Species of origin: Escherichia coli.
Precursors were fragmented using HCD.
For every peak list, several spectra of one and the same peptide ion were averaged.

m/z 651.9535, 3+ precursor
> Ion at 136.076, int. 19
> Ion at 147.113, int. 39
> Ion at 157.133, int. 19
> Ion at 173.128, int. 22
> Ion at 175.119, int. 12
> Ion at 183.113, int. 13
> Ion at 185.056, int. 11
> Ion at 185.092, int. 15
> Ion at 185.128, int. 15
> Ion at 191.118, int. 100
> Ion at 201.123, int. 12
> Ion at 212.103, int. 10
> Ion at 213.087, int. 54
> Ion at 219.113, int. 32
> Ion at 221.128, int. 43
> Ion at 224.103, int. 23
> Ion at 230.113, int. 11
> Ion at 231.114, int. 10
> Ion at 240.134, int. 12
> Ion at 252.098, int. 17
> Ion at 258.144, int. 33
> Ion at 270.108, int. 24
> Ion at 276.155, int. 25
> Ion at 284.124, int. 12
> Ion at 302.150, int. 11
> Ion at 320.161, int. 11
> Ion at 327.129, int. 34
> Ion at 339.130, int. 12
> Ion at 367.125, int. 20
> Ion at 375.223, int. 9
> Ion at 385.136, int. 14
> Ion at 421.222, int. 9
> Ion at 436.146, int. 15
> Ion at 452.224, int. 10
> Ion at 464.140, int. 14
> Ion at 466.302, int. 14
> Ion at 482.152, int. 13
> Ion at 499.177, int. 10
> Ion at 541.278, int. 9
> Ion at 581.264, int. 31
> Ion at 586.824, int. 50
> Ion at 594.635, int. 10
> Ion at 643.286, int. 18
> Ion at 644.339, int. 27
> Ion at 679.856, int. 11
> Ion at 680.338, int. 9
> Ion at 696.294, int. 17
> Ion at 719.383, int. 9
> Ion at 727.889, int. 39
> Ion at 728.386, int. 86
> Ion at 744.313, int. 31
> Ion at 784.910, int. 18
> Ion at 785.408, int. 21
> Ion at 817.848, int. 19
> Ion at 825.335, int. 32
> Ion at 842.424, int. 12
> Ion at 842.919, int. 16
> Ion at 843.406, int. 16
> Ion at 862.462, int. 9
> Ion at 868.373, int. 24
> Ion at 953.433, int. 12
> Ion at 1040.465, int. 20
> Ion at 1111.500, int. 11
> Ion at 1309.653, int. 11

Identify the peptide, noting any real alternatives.
1) AFTFSDSSASKEDENYR (prob. 99%)

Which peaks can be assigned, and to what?
175.119 y1 +R
452.224 y3 +NY
581.264 y4 +E
696.294 y5 +D
825.335 y6 +E
953.433 y7 +K
1040.465 y8 +S
1111.500 y9 +A
643.286 y11^2+ +SS
744.313 y13^2+ +SD
817.848 y14^2+ +F
868.373 y15^2+ +T
219.113 b2 +AF
320.161 b3 +T
302.150 b3-H2O
191.118 a2
136.076 imm(Y)

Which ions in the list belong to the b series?
b2 and b3.

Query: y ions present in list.
y1, y3, y4, y5, y6, y7, y8, y9, y11, y13, y14 and y15.